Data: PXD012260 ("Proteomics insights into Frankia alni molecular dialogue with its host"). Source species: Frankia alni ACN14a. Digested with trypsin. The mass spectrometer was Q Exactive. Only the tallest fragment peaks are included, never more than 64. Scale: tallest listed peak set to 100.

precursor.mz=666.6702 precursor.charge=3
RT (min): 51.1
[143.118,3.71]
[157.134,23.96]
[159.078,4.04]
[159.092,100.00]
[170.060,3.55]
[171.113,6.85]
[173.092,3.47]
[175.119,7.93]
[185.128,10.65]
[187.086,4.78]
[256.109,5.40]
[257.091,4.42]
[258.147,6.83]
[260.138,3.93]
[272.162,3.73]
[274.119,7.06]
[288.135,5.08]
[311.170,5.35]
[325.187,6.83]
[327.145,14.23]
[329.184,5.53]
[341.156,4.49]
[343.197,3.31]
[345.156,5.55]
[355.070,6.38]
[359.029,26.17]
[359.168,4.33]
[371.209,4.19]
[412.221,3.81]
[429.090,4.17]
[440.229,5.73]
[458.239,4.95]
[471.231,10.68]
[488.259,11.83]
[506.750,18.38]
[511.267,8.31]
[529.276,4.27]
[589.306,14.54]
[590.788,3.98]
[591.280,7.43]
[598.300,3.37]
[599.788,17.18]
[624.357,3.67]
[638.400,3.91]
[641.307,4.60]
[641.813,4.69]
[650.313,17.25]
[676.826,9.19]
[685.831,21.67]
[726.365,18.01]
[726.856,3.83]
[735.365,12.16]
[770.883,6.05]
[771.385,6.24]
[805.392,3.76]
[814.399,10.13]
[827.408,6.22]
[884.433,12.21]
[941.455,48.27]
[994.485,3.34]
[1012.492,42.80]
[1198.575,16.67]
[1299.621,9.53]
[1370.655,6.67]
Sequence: ALWSAVATWAGGTHTGANAR
Reliability: 99%
Calculated monoisotopic mass: 1996.9868 Da
Share of listed intensity explained: 87%
Bond coverage: 15 of 19
From protein: Serine-Carboxyl Peptidase (FRAAL0791, Q0RSK2)
Protein's organism: Frankia alni
Neutral mass: 1996.989 Da
Order taken from the database: A1-L2, G16-A19
Interpreted peaks:
175.119	y1
488.259	y5
589.306	y6
726.365	y7
827.408	y8
884.433	y9
941.455	y10
471.231	y10^2
1012.492	y11
506.750	y11^2
1198.575	y12
599.788	y12^2
1299.621	y13
650.313	y13^2
1370.655	y14
685.831	y14^2
735.365	y15^2
770.883	y16^2
814.399	y17^2
185.128	b2
371.209	b3
458.239	b4
529.276	b5
994.485	y11-H2O
590.788	y12-H2O^2
591.280	y12-NH3^2
641.307	y13-H2O^2
676.826	y14-H2O^2
726.856	y15-NH3^2
805.392	y17-H2O^2
440.229	b4-H2O
511.267	b5-H2O
157.134	a2
143.118	AV-CO internal
159.078	SA internal
171.113	AV internal
173.092	AT internal
256.109	WS-H2O internal
258.147	SAV internal
260.138	TW-CO internal
272.162	VAT internal
274.119	WS internal
288.135	TW internal
327.145	WSA-H2O internal
329.184	SAVA internal
343.197	AVAT internal
345.156	WSA internal
159.092	W immonium
641.813	y13-H2O^2 iso1
771.385	y16^2 iso1